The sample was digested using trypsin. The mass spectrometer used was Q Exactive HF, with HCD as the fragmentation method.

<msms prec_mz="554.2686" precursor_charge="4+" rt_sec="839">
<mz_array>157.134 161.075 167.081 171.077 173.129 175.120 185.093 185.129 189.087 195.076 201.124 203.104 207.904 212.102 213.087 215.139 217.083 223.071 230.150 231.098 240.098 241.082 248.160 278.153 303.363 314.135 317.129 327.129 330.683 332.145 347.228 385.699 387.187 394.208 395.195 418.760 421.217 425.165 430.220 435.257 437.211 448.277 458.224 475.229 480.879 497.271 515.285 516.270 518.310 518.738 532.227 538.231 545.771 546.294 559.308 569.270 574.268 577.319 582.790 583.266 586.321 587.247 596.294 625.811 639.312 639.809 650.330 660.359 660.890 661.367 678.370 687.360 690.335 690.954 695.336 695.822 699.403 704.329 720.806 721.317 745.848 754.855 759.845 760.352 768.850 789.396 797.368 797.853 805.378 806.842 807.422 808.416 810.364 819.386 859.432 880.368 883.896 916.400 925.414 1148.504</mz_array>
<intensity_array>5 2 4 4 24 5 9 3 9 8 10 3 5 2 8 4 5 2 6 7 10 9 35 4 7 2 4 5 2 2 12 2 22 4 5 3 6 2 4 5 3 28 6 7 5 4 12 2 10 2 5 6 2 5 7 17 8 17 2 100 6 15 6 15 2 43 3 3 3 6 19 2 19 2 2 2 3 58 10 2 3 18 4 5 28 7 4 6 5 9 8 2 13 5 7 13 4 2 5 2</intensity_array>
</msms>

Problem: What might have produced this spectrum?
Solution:
#1 SESRQERYEIEETETVTK - secure

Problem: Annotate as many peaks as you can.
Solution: 173.13 [int. TV-CO] | 189.09 [a(2)] | 201.12 [int. TV] | 203.10 [int. ET-CO] | 213.09 [int. ET-H2O] | 217.08 [b(2)] | 230.15 [y(2)-H2O] | 231.10 [int. ET] | 248.16 [y(2)] | 314.14 [int. TET-H2O] | 330.68 [y(6)-H2O²⁺] | 332.15 [int. TET] | 347.23 [y(3)] | 437.21 [b(7)²⁺] | 448.28 [y(4)] | 516.27 [y(9)-H2O²⁺] | 559.31 [y(5)-H2O] | 577.32 [y(5)] | 583.27 [b(9)²⁺] | 639.81 [b(10)²⁺] | 660.36 [y(6)-H2O] | 678.37 [y(6)] | 695.82 [b(11)-NH3²⁺] | 704.33 [b(11)²⁺] | 759.85 [b(12)-H2O²⁺] | 760.35 [b(12)-H2O²⁺+i] | 768.85 [b(12)²⁺] | 789.40 [y(7)-H2O] | 805.38 [y(13)-NH3²⁺] | 810.36 [b(13)-H2O²⁺] | 883.90 [b(14)²⁺] | 925.41 [b(15)-H2O²⁺] | 1148.50 [b(9)-NH3]